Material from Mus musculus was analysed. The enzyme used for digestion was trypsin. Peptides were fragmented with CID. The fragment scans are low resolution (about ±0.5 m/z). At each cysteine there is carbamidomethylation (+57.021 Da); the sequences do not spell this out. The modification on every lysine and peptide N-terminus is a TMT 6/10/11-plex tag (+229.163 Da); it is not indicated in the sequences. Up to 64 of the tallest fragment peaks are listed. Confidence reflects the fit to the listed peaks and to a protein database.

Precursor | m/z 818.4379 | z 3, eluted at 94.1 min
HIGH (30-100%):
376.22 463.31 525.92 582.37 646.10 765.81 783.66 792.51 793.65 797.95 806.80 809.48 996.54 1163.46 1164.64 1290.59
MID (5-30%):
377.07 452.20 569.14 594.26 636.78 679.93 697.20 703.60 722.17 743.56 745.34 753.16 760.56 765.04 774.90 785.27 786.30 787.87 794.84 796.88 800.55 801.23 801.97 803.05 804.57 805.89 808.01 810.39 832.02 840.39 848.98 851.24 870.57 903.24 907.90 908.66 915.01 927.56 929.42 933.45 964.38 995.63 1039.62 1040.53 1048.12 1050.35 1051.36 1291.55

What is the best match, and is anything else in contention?
DGLSTEAFIPQTIEQMSK (prob. 99%)

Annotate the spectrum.
y1 376.22, y1 iso1 377.07, y2 463.31, b9²⁺ 582.37, y3 594.26, y9²⁺ 646.10, b12²⁺ 745.34, b13²⁺ 801.97, y5 851.24, y6 964.38, b17²⁺ 1039.62, b9 1163.46, b9 iso1 1164.64, y9 1290.59, y9 iso1 1291.55